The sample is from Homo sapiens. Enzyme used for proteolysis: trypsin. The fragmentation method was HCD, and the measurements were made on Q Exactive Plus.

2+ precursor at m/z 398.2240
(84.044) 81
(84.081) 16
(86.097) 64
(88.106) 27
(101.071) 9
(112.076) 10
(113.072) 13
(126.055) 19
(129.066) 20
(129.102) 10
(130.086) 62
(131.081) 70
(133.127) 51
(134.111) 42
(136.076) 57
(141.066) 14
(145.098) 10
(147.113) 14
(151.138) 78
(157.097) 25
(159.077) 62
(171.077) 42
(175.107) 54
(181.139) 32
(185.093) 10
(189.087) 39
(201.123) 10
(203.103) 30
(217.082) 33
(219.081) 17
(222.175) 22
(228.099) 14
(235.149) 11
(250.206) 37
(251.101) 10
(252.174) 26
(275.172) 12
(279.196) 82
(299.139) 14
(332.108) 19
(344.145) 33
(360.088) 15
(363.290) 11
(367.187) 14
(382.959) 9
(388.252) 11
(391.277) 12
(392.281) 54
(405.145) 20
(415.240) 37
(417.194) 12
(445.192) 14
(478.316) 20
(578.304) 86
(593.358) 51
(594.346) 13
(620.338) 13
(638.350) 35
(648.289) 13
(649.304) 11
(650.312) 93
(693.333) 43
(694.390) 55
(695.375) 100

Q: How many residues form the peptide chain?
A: Peptide length = 7 residues.

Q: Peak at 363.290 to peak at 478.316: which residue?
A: The gap equals 115.026 and corresponds to aspartate (D), which has a residue mass of 115.027.

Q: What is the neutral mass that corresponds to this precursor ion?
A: By the relation M = (m/z − 1.00728) × 2, M is 794.433 Da.

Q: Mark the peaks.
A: 86.10 Imm-L/I | 133.13 y1-H2O | 134.11 y1-NH3 | 151.14 y1 | 175.11 a2 | 185.09 b2-H2O | 203.10 b2 | 250.21 y2 | 363.29 y3 | 478.32 y4 | 694.39 y6

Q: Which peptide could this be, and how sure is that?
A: TTDDIVK(+4.03) - near certain, 99%

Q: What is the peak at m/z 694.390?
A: You are looking at y6 at m/z 694.390, which corresponds to the last 6 residues (TDDIVK), charge 1+.

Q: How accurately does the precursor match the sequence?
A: A theoretical m/z of 398.2235 puts the error at +1.4 ppm.

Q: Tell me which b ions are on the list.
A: b2.